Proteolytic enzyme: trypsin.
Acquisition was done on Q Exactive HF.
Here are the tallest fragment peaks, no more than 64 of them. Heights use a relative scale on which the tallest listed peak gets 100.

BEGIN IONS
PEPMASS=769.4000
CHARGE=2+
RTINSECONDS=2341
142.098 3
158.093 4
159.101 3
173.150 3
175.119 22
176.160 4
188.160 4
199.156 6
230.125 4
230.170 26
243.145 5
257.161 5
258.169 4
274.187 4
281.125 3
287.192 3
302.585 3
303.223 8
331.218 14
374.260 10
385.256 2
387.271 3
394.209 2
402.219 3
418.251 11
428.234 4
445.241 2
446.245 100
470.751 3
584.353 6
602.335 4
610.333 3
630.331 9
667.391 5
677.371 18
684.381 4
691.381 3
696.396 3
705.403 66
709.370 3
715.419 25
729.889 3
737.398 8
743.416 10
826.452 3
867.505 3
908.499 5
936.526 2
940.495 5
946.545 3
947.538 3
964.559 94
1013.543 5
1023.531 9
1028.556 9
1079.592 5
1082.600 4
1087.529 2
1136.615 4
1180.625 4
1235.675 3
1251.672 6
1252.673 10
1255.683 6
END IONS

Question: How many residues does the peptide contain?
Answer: 12 residues long.

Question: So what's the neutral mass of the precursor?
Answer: Take the m/z, subtract 1.00728, multiply what remains by 2, and you get 1536.785 Da.

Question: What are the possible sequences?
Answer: [+229.1629]-TDPSIM[+15.9949]GGM[+15.9949]IVR (prob. 99%)

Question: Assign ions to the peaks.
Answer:
* 158.093 = y(1)-NH3
* 175.119 = y(1)
* 230.170 = tag ion
* 257.161 = y(2)-NH3
* 274.187 = y(2)
* 303.223 = a(1)
* 331.218 = b(1)
* 387.271 = y(3)
* 418.251 = a(2)
* 428.234 = b(2)-H2O
* 446.245 = b(2)
* 584.353 = y(6)-CH4SO
* 602.335 = a(4)
* 630.331 = b(4)
* 715.419 = a(5)
* 737.398 = prec-CH4SO^2+
* 743.416 = b(5)
* 826.452 = b(6)-CH4SO
* 940.495 = b(8)-CH4SO
* 1028.556 = y(10)-CH4SO
* 1087.529 = b(9)-CH4SO

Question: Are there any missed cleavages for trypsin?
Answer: None.

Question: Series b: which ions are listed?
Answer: b1, b2, b4 and b5.

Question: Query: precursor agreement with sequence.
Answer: The error is +0.8 ppm relative to the theoretical m/z of 769.3994.